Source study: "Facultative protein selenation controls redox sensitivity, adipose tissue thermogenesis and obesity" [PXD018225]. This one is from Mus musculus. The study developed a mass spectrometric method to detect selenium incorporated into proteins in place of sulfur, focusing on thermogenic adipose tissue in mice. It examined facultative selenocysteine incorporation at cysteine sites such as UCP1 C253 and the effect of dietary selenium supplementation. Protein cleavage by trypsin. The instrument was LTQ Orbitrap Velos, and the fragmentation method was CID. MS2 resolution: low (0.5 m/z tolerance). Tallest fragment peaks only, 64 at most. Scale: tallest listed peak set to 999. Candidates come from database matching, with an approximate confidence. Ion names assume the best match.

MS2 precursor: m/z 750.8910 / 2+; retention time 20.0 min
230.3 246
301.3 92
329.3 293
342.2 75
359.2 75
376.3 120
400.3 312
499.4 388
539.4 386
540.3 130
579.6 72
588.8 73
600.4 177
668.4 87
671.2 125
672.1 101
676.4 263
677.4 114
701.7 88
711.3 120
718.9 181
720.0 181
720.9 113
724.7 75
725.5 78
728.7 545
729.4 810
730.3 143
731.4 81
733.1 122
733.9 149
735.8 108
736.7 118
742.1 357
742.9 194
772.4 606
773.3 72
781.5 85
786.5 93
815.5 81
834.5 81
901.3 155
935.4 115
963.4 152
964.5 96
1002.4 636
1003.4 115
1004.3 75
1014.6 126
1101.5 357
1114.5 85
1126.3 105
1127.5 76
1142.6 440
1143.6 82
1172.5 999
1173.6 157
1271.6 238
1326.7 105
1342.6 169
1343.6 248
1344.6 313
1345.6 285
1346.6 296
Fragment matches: {"359.2": "y(3) +PSR", "772.4": "y(6) +GC[+125.0477]Q", "901.3": "y(7) +E", "1002.4": "y(8) +T", "1101.5": "y(9) +V", "1172.5": "y(10) +A", "329.3": "b(1) +[+229.1629]-V", "400.3": "b(2) +A", "499.4": "b(3) +V", "600.4": "b(4) +T", "729.4": "b(5) +E", "786.5": "b(6) +G", "1014.6": "b(7) +C[+125.0477]", "1142.6": "b(8) +Q", "1326.7": "b(10) +PS", "342.2": "y(3)-NH3", "301.3": "a(1)", "1114.5": "a(8)", "742.1": "parent-H2O 2+", "730.3": "b(5) iso1", "773.3": "y(6) iso1", "1003.4": "y(8) iso1", "1143.6": "b(8) iso1", "1173.6": "y(10) iso1"}
Match: [+229.1629]-VAVTEGC[+125.0477]QPSR [firm]
Monoisotopic mass: 1499.7605 Da
Error: +4.6 ppm
Intensity explained: 52%
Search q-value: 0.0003
Protein: Filamin-B (Flnb, Q80X90)
Location: 1320-1330
Species: Mus musculus
Precursor neutral mass: 1499.767 Da
Residues whose order the peaks leave open: P9-S10